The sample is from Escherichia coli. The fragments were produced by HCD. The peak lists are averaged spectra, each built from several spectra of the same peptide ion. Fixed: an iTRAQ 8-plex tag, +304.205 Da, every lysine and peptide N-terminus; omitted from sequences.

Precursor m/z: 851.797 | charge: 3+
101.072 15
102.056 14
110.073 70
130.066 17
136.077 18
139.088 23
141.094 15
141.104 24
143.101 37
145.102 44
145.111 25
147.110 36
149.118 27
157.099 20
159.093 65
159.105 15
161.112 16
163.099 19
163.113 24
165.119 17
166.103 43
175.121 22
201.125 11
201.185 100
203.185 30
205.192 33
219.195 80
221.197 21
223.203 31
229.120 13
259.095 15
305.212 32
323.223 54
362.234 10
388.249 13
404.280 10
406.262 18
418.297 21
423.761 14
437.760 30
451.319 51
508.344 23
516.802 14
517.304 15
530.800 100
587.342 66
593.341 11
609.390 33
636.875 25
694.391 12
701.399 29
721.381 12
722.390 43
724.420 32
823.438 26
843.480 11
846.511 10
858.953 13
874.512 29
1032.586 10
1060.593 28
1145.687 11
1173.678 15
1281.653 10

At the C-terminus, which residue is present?
Lysine, i.e. K.

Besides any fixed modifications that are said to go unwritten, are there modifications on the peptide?
No, none to report.

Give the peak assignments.
imm E: 102.06
imm W: 159.09
intact tag: 305.21
b5(2+): 437.76
y1: 451.32
y2: 508.34
b6(2+): 530.80
b7(2+): 587.34
y3: 609.39
b8(2+): 636.88
b9(2+): 701.40
y4: 724.42
a5: 846.51
b12(2+): 858.95
b5: 874.51
a6: 1032.59
b6: 1060.59
a7: 1145.69
b7: 1173.68
y9: 1281.65

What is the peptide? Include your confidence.
- RENGLWIVEAEDIDTGK - confident

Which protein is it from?
Aerobic glycerol-3-phosphate dehydrogenase (glpD, P13035), residues 177 to 193.

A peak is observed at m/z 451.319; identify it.
At m/z 451.319: y1, corresponding to the last residue (K), charge 1+.

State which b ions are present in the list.
b5, b6, b7, b8, b9 and b12.

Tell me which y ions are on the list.
y1, y2, y3, y4 and y9.